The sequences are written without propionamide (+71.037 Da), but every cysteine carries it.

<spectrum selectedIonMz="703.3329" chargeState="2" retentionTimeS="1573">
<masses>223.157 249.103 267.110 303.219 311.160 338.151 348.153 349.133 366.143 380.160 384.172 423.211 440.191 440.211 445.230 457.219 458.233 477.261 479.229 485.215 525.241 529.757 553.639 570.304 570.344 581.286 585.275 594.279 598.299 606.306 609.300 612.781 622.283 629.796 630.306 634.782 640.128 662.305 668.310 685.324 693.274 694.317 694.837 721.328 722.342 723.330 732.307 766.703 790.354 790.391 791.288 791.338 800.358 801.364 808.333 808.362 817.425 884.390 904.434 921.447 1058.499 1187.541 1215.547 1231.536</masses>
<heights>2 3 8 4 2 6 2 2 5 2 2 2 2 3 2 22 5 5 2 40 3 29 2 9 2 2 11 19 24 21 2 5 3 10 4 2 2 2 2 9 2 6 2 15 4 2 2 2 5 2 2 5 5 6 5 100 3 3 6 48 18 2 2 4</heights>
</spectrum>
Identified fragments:
303.219 → y2 +KR
477.261 → y3 +C
606.306 → y4 +E
721.328 → y5 +D
808.362 → y6 +S
921.447 → y7 +I
1058.499 → y8 +H
529.757 → y8++
1187.541 → y9 +E
594.279 → y9++
629.796 → y10++ +A
348.153 → b3 +FAE
485.215 → b4 +H
598.299 → b5 +I
685.324 → b6 +S
800.358 → b7 +D
1231.536 → b10 +ECK
790.354 → y6-H2O
791.338 → y6-NH3
585.275 → y9-H2O++
457.219 → a4
570.304 → a5
694.317 → precursor-H2O++
267.110 → int EH
Plausible peptides: {"FAEHISDECKR": "99%"}
Modifications: only the fixed ones
Molecular formula: C59H92N18O20S
Calculated mass: 1404.6456 Da
Error: +4.0 ppm
Bond coverage: 10 of 10
Protein: Large ribosomal subunit protein uL3 (RPL3, P39023)
Protein positions: 106-116
Measured neutral mass: 1404.651 Da
Peptide ends: one end was not made by the enzyme

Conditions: The sample originates from Homo sapiens. Recorded for this sample: material: cerebral cortex; clinical group: Alzheimer disease; extract: sarkosyl-insoluble fraction. The digestion used trypsin. MS instrument: timsTOF Pro.